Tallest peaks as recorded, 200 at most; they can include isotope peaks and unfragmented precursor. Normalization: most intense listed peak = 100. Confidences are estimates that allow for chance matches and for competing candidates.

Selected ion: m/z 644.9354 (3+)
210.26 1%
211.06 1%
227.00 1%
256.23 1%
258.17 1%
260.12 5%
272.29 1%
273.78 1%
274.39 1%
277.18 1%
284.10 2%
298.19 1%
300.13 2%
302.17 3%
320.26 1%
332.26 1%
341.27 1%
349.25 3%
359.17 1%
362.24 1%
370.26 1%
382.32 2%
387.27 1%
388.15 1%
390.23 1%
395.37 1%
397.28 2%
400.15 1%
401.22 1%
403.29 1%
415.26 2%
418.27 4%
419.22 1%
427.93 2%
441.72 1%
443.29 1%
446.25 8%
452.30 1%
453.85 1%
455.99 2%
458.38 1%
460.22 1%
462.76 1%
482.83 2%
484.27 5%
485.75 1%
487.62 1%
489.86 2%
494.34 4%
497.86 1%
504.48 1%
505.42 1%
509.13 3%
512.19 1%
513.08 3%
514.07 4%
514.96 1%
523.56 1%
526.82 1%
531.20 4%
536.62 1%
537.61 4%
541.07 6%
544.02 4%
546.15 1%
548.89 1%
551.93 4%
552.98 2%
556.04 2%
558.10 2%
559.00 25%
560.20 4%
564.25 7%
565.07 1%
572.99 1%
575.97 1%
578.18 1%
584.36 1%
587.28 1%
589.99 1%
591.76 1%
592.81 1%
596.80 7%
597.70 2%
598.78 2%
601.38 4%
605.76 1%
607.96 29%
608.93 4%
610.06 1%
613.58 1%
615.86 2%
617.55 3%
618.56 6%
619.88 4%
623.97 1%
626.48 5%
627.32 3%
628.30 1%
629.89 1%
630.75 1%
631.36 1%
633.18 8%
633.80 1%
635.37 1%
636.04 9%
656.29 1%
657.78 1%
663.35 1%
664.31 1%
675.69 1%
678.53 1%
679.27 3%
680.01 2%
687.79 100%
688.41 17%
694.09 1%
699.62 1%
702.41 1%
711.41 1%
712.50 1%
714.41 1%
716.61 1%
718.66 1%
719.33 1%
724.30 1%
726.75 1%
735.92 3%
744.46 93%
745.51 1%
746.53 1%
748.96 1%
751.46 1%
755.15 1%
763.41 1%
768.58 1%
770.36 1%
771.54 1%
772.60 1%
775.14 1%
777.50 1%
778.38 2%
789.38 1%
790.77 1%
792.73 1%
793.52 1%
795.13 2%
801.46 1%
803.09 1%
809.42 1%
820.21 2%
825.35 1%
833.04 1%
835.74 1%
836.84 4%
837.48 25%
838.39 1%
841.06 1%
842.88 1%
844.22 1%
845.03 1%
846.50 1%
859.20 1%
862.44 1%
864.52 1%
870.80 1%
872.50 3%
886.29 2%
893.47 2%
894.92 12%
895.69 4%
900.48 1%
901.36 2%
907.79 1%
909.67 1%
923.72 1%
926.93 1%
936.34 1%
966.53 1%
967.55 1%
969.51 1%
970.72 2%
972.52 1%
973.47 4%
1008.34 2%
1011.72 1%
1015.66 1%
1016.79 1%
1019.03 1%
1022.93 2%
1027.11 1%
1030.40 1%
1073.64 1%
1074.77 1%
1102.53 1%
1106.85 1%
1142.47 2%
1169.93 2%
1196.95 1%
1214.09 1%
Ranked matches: {"SGDWLC[+57.0215]SC[+57.0215]GFHNYSSR": "99%"}
Formula: C81H113N25O27S2; Precursor error: +8.5 ppm; Explained intensity: 51%; Observed mass: 1931.784 Da; Residues whose order the peaks leave open: S1-G2, C8-F10, N12-Y13, S14-R16
Fragment assignments:
m/z 687.79: y11^2+
m/z 744.46: y12^2+
m/z 607.96: y10^2+
m/z 837.48: y13^2+
m/z 559.00: y13^3+ or b5
m/z 894.92: y14^2+
m/z 446.25: b4
m/z 564.25: y9^2+
m/z 626.48: y5
m/z 260.12: b3
m/z 494.34: y4-18
m/z 349.25: y3
m/z 382.32: y6^2+

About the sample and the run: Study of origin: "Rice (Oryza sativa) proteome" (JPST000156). The sample was prepared from Oryza sativa. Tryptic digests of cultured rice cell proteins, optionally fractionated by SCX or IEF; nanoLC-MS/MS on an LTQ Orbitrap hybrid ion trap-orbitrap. Conditions of this sample: material: undifferentiated cultured cells; extract: tryptic digest; fraction: IEF fraction 5. Digested with trypsin. The instrument used was LTQ Orbitrap. MS2 resolution: low (0.5 m/z tolerance).